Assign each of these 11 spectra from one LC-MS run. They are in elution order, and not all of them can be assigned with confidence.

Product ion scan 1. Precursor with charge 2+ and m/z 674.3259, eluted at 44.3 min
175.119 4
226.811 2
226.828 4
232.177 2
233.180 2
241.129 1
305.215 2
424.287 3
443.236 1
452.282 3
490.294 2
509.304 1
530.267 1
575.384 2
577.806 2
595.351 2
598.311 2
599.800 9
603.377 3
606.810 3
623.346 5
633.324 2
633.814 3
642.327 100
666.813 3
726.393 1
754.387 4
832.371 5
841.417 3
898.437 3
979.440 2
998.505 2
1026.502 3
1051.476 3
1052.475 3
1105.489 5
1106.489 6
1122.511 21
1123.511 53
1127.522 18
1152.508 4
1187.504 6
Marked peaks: y1 175.12, whole tag 305.22, a1 424.29, y4-CH4SO 443.24, b1 452.28, b2 509.30, y5-CH4SO 530.27, a3 595.35, b3 623.35, precursor-CH4SO^2+ 642.33, a4 726.39, b4 754.39, y8-CH4SO 832.37, b5 841.42, b6 898.44, a7 998.51, b7 1026.50
Proposed sequence: [+304.2071]-FGNMSGQM[+15.9949]R
Posterior probability: 90%
Error: -1.7 ppm | Backbone bonds with an ion: 8 of 8 | Observed mass: 1346.637 Da

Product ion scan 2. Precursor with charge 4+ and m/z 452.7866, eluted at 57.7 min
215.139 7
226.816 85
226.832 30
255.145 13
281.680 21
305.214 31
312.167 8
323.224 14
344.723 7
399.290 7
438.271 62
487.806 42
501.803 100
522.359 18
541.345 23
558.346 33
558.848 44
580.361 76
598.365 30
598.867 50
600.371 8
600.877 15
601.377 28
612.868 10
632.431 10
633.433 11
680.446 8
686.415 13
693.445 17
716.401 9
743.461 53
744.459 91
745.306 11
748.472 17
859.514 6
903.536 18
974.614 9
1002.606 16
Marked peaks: y2-H2O^2+ 281.68, whole tag 305.21, b4^2+ 344.72, b7^2+ 501.80, b8^2+ 558.35, b8^2+ iso1 558.85, y2 580.36, y3 693.45, b6 903.54, b7 1002.61
Proposed sequence: [+304.2071]-RGVANTVLIEK[+304.2071]
Posterior probability: 99%
Error: -0.2 ppm | Backbone bonds with an ion: 5 of 10 | Observed mass: 1807.117 Da

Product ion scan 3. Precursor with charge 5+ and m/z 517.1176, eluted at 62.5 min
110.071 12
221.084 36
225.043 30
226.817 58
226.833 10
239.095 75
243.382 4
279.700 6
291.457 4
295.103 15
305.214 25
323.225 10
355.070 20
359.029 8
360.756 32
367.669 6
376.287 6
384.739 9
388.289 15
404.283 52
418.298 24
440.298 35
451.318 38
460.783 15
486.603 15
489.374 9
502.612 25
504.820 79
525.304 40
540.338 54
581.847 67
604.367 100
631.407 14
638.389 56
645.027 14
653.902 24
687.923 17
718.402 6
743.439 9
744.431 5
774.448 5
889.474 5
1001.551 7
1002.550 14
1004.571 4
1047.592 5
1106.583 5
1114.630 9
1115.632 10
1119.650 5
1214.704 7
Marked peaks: whole tag 305.21, b3^2+ 440.30, y5^2+ 460.78, b4^2+ 504.82, y6^2+ 525.30, b5^2+ 540.34, y7^2+ 581.85, b6^2+ 604.37, y8^2+ 638.39, b7^2+ 653.90, y9^2+ 687.92, y10-NH3^2+ 743.44
Proposed sequence: [+304.2071]-AK[+304.2071]AEAQVIIEQANK[+304.2071]R
Posterior probability: 99%
Error: -0.7 ppm | Backbone bonds with an ion: 8 of 14 | Observed mass: 2580.552 Da

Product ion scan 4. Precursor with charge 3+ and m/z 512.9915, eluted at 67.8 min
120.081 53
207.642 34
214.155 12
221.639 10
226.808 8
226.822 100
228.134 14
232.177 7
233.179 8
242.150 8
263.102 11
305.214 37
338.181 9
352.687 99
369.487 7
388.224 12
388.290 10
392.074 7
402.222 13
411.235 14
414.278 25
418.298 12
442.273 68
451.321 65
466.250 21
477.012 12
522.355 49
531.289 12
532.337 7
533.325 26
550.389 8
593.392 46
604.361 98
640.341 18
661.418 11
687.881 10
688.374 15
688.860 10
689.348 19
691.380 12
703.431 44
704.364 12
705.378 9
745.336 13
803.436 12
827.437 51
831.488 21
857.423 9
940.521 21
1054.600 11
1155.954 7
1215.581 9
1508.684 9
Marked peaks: whole tag 305.21, b1 418.30, y1 451.32, y2 522.36, b2 533.33, y3 593.39, b3 604.36, b4 703.43, b5 831.49
Proposed sequence: [+304.2071]-IDAVQLAAK[+304.2071]
Posterior probability: 50%
Lower-ranked matches: [+304.2071]-IDAVQIAAK[+304.2071], 50%
Observed mass: 1535.953 Da

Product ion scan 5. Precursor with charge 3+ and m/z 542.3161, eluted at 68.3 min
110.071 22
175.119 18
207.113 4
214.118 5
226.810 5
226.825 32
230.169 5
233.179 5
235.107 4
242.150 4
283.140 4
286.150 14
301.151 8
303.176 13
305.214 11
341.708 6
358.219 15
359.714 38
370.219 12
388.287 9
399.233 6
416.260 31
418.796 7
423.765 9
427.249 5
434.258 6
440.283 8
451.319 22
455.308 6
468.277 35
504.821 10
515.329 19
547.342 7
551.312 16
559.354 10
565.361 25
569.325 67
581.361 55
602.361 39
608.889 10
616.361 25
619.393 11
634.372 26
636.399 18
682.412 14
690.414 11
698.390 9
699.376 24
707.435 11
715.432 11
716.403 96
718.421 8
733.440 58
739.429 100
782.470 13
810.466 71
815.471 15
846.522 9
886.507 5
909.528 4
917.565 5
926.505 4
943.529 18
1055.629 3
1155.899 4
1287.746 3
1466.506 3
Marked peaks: y1 175.12, internal-VN 214.12, internal-IQ 242.15, internal-VNS-H2O 283.14, y2-NH3 286.15, internal-VNS 301.15, y2 303.18, whole tag 305.21, y3-NH3 399.23, y3 416.26, a1 440.28, b1 468.28, y4 515.33, b2-H2O 551.31, b2 569.33, y5 602.36, b3 682.41, y6-H2O 698.39, y6-NH3 699.38, y6 716.40, b4 739.43, a5 782.47, b5 810.47, y7 815.47, y8 886.51, b6 909.53, y9-NH3 926.51, y9 943.53
Proposed sequence: [+304.2071]-YTLGAVNSVIQR
Posterior probability: 99%
Error: -0.3 ppm | Backbone bonds with an ion: 11 of 11 | Observed mass: 1623.926 Da
Looks chimeric with: [+304.2071]-EISVLAAANK[+304.2071] (3+, m/z 542.00): y1 451.32, b2 547.34, y2 565.36, b3 634.37, y3 636.40, y4 707.44, b4 733.44, b5 846.52, b6 917.57

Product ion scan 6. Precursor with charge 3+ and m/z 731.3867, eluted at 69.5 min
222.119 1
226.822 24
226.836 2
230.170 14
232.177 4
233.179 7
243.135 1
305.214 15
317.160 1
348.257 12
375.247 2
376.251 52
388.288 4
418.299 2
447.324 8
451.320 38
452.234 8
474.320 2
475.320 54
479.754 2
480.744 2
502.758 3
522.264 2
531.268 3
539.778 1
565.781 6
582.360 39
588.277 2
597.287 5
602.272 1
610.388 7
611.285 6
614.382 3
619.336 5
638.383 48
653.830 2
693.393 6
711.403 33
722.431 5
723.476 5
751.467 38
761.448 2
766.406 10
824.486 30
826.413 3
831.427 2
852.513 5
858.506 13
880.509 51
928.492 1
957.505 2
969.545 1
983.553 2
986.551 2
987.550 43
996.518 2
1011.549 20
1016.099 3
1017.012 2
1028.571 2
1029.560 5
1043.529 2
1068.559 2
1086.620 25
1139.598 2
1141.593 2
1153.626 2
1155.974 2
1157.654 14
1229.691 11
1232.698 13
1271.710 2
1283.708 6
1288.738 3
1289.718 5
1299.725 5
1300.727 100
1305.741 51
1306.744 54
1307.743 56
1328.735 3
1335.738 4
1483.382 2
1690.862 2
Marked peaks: whole tag 305.21, y1 451.32, b6^2+ 452.23, b7^2+ 502.76, b8-H2O^2+ 522.26, b8^2+ 531.27, b9-H2O^2+ 602.27, b9^2+ 611.29, y2 614.38, b4 619.34, y3 761.45, b5 766.41, y4 858.51, b8-H2O 1043.53
Proposed sequence: [+304.2071]-GGEAFHTGC[+57.0215]IPFYK[+304.2071]
Posterior probability: 90%
Error: +0.1 ppm | Backbone bonds with an ion: 10 of 13 | Observed mass: 2191.138 Da
Looks chimeric with: [+304.2071]-AVYLEMK[+304.2071] (2+, m/z 731.44): b2 475.32, y2 582.36, b3 638.38, y3 711.40, b4 751.47, y4 824.49, b5 880.51, y5 987.55, b6 1011.55, y6 1086.62

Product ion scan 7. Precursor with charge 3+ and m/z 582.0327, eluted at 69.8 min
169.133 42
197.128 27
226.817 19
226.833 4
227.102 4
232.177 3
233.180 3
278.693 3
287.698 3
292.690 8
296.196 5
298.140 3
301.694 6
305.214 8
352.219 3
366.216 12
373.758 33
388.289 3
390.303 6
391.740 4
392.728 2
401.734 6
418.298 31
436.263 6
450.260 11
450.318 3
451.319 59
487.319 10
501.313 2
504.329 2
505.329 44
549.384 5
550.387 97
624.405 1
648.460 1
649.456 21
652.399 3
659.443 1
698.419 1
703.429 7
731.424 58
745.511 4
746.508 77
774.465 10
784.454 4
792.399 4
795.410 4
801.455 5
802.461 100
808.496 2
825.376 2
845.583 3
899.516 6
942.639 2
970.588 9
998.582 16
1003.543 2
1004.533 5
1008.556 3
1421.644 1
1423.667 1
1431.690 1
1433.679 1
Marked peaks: internal-PV-CO 169.13, internal-PV 197.13, internal-PE 227.10, internal-VPV 296.20, internal-PEA 298.14, whole tag 305.21, y4^2+ 373.76, a1 390.30, b1 418.30, y1 451.32, b2-H2O 487.32, b2 505.33, y2 550.39, y3 649.46, a4 703.43, b4 731.42, y4 746.51, a5 774.47, b5-H2O 784.45, b5 802.46, y5 845.58, b6 899.52, a7 970.59, b7 998.58
Proposed sequence: [+304.2071]-ISPEAPVPVVK[+304.2071]
Posterior probability: 99%
Error: -1.7 ppm | Backbone bonds with an ion: 9 of 10 | Observed mass: 1743.076 Da

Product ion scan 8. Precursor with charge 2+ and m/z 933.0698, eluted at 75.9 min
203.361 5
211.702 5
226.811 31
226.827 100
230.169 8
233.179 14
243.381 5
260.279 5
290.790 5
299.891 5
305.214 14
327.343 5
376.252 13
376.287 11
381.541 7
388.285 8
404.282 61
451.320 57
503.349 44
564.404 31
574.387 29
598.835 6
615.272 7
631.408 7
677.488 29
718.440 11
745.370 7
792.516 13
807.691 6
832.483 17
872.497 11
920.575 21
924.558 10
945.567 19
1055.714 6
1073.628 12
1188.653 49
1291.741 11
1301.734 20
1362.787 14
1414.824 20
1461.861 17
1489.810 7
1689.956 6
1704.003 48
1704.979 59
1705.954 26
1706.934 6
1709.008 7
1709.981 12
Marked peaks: whole tag 305.21, a1 376.29, b1 404.28, y1 451.32, b2 503.35, y2 564.40, b3 574.39, b4 631.41, y3 677.49, b5 718.44, y4 792.52, b6 832.48, y5 920.58, precursor-NH3^2+ 924.56, b7 945.57, b8 1073.63, b9 1188.65, y9 1291.74, b10 1301.73, y10 1362.79, b11 1414.82, y11 1461.86
Proposed sequence: [+304.2071]-VVAGSNLQDIIK[+304.2071]
Posterior probability: 99%
Error: -1.5 ppm | Backbone bonds with an ion: 11 of 11 | Observed mass: 1864.125 Da

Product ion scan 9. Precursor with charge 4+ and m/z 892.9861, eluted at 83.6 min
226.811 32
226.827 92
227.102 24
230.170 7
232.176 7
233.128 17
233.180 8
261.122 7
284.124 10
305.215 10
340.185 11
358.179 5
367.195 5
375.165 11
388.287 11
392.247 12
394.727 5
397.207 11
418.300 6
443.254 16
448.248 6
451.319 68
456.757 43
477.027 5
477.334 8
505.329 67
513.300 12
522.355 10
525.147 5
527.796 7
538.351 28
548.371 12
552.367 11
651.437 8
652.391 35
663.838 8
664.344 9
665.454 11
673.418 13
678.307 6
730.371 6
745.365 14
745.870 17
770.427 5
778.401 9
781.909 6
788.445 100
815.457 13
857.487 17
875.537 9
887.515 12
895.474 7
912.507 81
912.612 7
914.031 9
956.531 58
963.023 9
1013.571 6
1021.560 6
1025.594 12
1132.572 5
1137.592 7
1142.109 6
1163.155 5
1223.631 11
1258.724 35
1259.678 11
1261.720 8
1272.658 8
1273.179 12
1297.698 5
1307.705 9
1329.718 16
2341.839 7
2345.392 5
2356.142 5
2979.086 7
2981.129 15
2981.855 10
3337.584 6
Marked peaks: internal-PE 227.10, internal-PY-CO 233.13, internal-PY 261.12, internal-PAD 284.12, whole tag 305.22, internal-PEL 340.19, internal-PIM[+15.9949] 358.18, internal-PYN 375.17, b1 392.25, internal-IPAD 397.21, y5-NH3^2+ 448.25, y1 451.32, y5^2+ 456.76, a2 477.33, b2 505.33, y6^2+ 513.30, y2 538.35, y3 652.39, b4 673.42, b5-H2O 770.43, b5 788.45, y4 815.46, y21^3+ 895.47, y5 912.51, b7 956.53, b16^2+ 963.02, y6 1025.59, y17^2+ 1137.59, b21^2+ 1272.66
Proposed sequence: [+304.2071]-SIPADPAPELGLDTSRPIM[+15.9949]YVLPYNSK[+304.2071]
Posterior probability: 99%
Error: +0.2 ppm | Backbone bonds with an ion: 14 of 26 | Observed mass: 3567.915 Da

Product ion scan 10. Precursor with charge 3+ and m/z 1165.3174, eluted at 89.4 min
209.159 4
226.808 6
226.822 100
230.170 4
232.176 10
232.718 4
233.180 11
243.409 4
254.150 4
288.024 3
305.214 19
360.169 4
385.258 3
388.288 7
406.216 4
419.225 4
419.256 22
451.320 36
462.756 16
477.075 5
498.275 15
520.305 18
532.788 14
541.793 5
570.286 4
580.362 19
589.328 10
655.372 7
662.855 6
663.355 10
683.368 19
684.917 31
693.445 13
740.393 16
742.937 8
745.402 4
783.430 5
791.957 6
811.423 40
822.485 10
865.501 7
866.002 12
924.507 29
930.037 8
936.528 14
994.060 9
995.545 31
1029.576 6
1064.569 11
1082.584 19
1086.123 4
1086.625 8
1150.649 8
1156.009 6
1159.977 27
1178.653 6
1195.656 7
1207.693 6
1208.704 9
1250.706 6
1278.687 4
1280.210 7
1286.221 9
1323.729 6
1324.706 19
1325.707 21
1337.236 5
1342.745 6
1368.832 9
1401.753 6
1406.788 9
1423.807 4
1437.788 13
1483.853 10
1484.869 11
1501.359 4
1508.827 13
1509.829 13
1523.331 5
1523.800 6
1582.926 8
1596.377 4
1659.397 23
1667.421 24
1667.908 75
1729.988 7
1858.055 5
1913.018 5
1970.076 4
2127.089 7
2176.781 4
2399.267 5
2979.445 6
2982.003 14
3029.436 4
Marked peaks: whole tag 305.21, b1 419.26, y1 451.32, b2 520.31, y2 580.36, a3 655.37, b3 683.37, y6^2+ 684.92, y3 693.45, b4 740.39, a5 783.43, y8^2+ 791.96, b5 811.42, y4 822.49, y9^2+ 865.50, y9^2+ iso1 866.00, b6 924.51, y5 936.53, b7 995.55, b8-H2O 1064.57, b8 1082.58, b9 1195.66, b10 1324.71, b10 iso1 1325.71, y6 1368.83, b11 1437.79, y7 1483.85, y7 iso1 1484.87, b12 1508.83, b12 iso1 1509.83, y8 1582.93, y9 1729.99, y10 1858.06
Proposed sequence: [+304.2071]-NTYGALASLELAQQFVDK[+304.2071]NELEK[+304.2071]
Posterior probability: 99%
Error: +0.5 ppm | Backbone bonds with an ion: 22 of 22 | Observed mass: 3492.930 Da

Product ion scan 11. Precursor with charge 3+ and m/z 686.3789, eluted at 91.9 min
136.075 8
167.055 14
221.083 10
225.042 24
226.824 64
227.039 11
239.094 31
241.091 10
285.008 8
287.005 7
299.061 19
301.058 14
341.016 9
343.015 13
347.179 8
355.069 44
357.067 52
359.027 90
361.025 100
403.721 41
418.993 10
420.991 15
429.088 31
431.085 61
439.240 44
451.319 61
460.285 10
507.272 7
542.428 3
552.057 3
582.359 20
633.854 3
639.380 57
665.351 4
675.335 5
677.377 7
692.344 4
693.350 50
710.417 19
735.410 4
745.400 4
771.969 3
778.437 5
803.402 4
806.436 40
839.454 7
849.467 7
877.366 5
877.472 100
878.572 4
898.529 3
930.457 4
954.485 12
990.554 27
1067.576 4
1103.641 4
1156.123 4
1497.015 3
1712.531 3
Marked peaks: y1 451.32, b2 507.27, y2 582.36, y3 639.38, a3 665.35, b3-H2O 675.34, b3 693.35, y4 710.42, a4 778.44, b4 806.44, y5 839.45, b5 877.47, y6 954.49, b6 990.55, y7 1067.58, b7 1103.64
Proposed sequence: [+304.2071]-DSWLALLDEAGMK[+304.2071]
Posterior probability: 99%
Error: -0.6 ppm | Backbone bonds with an ion: 11 of 12 | Observed mass: 2056.115 Da

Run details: Proteins were digested with trypsin. Data were collected on Orbitrap Fusion Lumos.